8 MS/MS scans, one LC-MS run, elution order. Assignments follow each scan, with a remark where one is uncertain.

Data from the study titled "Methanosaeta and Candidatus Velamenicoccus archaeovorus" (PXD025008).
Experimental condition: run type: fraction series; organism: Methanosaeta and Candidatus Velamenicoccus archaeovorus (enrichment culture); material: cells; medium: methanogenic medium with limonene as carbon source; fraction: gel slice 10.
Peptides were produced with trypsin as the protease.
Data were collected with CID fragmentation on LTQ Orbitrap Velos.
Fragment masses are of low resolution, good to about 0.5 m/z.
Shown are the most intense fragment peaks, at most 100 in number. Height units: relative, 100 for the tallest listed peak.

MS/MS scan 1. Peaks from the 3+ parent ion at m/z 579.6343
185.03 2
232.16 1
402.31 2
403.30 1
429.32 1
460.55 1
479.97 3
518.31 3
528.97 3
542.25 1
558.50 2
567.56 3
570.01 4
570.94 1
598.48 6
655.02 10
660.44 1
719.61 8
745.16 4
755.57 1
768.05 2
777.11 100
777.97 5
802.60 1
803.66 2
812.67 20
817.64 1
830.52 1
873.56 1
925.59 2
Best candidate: LADEIM[Oxidation]AGFKGEGAAIK [0.90]
Explained intensity: 77%
Backbone bonds with an ion: 5 of 16
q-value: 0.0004
Peak labels:
y12 2+: 598.48
y13 2+: 655.02
y14 2+: 719.61
y14 3+: 479.97
y15 2+: 777.11
y15 3+: 518.31
y16 2+: 812.67

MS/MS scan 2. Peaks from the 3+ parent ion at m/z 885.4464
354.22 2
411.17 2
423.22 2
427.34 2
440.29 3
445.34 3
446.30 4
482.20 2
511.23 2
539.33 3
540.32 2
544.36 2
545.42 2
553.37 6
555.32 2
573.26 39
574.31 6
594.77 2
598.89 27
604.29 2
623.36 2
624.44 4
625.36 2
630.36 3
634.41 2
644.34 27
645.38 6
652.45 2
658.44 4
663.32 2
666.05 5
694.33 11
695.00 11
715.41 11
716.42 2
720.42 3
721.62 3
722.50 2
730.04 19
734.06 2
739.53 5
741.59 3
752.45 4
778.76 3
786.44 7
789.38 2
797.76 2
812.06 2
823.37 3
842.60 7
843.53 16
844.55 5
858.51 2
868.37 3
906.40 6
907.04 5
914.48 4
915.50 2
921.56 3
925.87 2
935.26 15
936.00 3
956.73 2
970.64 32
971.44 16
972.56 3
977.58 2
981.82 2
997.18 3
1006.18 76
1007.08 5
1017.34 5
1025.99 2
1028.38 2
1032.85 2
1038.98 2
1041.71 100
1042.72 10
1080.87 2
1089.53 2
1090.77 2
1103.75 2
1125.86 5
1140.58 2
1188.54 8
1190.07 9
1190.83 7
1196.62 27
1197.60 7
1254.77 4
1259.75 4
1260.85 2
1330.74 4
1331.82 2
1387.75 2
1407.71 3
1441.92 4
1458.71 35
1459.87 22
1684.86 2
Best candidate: FGVTAQAPVM[Oxidation]AVAAGAPGAGAGAAAPAEEK [0.99]
Explained intensity: 71%
Backbone bonds with an ion: 14 of 29
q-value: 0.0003
Peak labels:
y5: 573.26
y6: 644.34
y7: 715.41
y8: 786.44
y10: 914.48
y14: 1196.62
y14 2+: 598.89
y18 2+: 734.06
y24 2+: 1025.99
b6: 604.29
b11: 1089.53
b12: 1188.54
b13: 1259.75
b14: 1330.74
b15: 1387.75
b15 2+: 694.33
b16: 1458.71
b16 2+: 730.04
b19 2+: 842.60
b22 2+: 935.26
b23 2+: 970.64
b24 2+: 1006.18
b25 2+: 1041.71
b28 2+: 1190.07
y9 or a9: 843.53
y5 iso1: 574.31
y6 iso1: 645.38
y7 iso1: 716.42
y10 iso1: 915.50
y14 iso1: 1197.60
b13 iso1: 1260.85
b14 iso1: 1331.82
b16 iso1: 1459.87

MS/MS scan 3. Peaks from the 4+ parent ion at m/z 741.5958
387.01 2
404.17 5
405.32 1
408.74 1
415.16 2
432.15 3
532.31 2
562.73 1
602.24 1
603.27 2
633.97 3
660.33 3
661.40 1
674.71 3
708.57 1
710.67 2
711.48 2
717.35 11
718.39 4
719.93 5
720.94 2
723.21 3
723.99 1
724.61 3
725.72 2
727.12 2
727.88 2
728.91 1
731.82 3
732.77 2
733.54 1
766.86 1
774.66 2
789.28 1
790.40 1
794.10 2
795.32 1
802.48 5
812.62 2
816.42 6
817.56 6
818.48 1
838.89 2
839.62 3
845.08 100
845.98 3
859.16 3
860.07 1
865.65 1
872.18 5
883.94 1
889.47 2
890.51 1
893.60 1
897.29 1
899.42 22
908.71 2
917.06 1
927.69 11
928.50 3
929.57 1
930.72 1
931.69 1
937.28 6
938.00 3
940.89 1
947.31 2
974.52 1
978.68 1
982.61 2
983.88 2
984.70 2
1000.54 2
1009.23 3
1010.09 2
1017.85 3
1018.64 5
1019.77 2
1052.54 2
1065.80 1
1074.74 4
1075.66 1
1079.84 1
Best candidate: GPNYPNYAMNVGHQGEYAAIVGGAHYGR [0.99]
Explained intensity: 49%
Backbone bonds with an ion: 6 of 27
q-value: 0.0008
Peak labels:
y6: 660.33
y7: 717.35
y8: 816.42
y10: 1000.54
y24 3+: 845.08
y25 3+: 899.42
b4: 432.15
b20 2+: 1074.74
b4-NH3: 415.16
y6 iso1: 661.40
y7 iso1: 718.39

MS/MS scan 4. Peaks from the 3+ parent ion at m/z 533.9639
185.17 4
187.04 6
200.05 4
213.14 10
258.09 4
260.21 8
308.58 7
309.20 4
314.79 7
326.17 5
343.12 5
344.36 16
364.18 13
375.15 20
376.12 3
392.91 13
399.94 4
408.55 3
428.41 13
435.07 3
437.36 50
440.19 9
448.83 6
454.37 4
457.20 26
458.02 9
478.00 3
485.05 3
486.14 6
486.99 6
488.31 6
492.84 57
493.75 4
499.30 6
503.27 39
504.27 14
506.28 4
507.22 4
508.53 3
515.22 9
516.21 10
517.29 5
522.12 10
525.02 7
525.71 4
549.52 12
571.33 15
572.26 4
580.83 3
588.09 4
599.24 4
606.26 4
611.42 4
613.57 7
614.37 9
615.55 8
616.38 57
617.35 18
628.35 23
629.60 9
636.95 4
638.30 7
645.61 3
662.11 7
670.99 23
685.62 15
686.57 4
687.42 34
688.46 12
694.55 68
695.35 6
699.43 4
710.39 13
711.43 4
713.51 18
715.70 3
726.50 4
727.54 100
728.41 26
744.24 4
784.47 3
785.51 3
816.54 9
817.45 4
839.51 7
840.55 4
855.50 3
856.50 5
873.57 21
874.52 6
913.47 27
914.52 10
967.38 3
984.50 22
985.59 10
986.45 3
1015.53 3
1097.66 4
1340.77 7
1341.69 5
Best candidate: IVINMGVGEAIQDIK [0.99]
Explained intensity: 71%
Backbone bonds with an ion: 13 of 14
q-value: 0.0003
Peak labels:
y2: 260.21
y3: 375.15
y4: 503.27
y5: 616.38
y6: 687.42
y6 2+: 344.36
y7: 816.54
y8: 873.57
y8 2+: 437.36
y10 2+: 515.22
y11 2+: 580.83
y13 2+: 694.55
b2: 213.14
b3: 326.17
b4: 440.19
b5: 571.33
b6: 628.35
b7 2+: 364.18
b8: 784.47
b8 2+: 392.91
b9: 913.47
b9 2+: 457.20
b10: 984.50
b10 2+: 492.84
b11: 1097.66
b11 2+: 549.52
b13: 1340.77
b13 2+: 670.99
b14 2+: 727.54
y8-H2O: 855.50
y8-H2O 2+: 428.41
b7-NH3: 710.39
a2: 185.17
y3 iso1: 376.12
y4 iso1: 504.27
b5 iso1: 572.26
y5 iso1: 617.35
y6 iso1: 688.46
b7-NH3 iso1: 711.43
y7 iso1: 817.45
y8 iso1: 874.52
b9 iso1: 914.52
b10 iso1: 985.59
b13 iso1: 1341.69

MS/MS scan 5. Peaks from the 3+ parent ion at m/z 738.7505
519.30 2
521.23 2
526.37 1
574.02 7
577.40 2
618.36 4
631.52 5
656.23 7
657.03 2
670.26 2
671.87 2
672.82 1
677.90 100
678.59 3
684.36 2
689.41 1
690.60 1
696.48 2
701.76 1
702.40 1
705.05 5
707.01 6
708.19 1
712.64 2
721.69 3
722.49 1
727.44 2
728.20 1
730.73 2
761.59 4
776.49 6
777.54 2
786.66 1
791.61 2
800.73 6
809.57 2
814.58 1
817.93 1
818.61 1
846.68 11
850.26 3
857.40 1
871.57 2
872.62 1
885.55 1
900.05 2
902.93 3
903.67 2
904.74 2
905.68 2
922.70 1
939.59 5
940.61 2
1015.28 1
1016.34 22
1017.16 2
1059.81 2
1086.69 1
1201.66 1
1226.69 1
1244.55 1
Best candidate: AKYTITLIPGDGIGPEVSLAAK [0.60]
Peak labels:
y14 2+: 656.23
b6: 678.59
b8: 904.74

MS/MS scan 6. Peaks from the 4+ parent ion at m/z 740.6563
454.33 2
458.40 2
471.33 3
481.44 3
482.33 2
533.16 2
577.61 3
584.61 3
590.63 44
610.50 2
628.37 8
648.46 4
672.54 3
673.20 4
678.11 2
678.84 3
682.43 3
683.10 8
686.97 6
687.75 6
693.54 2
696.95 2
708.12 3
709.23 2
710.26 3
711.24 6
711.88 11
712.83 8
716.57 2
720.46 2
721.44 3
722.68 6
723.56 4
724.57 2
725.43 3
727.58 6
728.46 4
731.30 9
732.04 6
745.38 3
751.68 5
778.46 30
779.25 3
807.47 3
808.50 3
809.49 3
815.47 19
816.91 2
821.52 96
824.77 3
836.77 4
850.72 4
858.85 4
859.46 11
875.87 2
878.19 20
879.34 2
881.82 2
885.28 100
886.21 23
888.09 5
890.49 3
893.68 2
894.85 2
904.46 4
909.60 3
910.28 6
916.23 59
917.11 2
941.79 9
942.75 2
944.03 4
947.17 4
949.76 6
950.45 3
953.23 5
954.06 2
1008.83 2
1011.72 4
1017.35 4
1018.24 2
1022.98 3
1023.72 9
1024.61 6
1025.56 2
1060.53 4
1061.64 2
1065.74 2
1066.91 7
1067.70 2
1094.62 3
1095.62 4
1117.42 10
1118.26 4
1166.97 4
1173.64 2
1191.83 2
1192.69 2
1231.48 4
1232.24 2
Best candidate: LTNGIEVTSYIPGIGHNLQEHSVVLIR [0.98]
Explained intensity: 52%
Backbone bonds with an ion: 8 of 26
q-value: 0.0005
Peak labels:
y16 2+: 885.28
y16 3+: 590.63
y17 2+: 941.79
y19 3+: 711.88
y20 2+: 1117.42
y21 3+: 778.46
y22 3+: 821.52
y24 3+: 878.19
y25 3+: 916.23
b6: 628.37

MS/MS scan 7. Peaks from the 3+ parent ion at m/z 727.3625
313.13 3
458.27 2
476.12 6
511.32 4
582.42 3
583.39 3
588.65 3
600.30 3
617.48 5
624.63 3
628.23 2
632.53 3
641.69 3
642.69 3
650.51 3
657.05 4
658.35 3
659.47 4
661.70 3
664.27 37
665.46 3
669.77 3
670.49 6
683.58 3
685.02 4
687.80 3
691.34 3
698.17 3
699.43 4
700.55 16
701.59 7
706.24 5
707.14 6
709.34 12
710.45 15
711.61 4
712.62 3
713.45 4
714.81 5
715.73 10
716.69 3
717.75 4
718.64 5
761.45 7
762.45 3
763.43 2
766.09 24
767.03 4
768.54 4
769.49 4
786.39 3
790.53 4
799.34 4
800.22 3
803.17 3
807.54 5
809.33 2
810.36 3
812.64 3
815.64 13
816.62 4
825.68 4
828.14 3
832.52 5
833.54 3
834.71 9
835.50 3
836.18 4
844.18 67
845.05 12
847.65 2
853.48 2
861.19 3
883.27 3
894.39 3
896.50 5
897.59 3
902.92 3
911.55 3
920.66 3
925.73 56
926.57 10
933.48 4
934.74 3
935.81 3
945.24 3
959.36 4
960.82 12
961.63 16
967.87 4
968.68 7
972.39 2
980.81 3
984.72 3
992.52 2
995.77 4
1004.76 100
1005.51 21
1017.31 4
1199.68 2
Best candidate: TASAYGVMSIPTLM[Oxidation]FFKDGK [0.90]
Explained intensity: 45%
Backbone bonds with an ion: 8 of 19
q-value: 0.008
Peak labels:
y10: 1199.68
y12 2+: 700.55
y13 2+: 766.09
y14 2+: 815.64
y15 2+: 844.18
y16 2+: 925.73
y17 2+: 960.82
y18 2+: 1004.76
y18-H2O 3+: 664.27

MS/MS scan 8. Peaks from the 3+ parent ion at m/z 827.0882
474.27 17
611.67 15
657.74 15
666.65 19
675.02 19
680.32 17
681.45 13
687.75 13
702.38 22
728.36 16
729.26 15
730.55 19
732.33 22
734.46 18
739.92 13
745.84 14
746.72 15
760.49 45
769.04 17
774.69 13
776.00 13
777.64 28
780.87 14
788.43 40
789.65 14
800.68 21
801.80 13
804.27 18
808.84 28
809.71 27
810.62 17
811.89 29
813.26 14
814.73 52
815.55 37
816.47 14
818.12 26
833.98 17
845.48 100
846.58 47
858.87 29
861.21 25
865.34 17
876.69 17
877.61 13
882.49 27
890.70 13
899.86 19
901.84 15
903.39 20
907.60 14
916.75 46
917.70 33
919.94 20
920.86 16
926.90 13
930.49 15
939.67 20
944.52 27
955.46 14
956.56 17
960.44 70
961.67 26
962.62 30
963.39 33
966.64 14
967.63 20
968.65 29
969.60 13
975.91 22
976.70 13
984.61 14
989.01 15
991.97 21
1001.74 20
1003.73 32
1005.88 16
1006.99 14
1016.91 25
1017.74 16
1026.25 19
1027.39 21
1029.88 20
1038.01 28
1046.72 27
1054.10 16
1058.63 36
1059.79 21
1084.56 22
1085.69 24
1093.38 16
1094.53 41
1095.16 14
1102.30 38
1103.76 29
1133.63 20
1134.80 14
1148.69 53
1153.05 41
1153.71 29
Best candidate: IYQIDDLVGMTTAGGVGDAQSLVR [0.99]
Explained intensity: 29%
Backbone bonds with an ion: 12 of 23
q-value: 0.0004
Peak labels:
y4: 474.27
y7: 788.43
y8: 845.48
y9: 944.52
y11: 1058.63
y16 2+: 760.49
y22 2+: 1102.30
b8: 960.44
b10: 1148.69
b14 2+: 739.92
b16 2+: 818.12
b19 2+: 939.67
b20 2+: 1003.73
b22 2+: 1103.76
b23 2+: 1153.05
b22-H2O 2+: 1094.53
y21 2+ or b21-H2O 2+: 1038.01
y11 iso1: 1059.79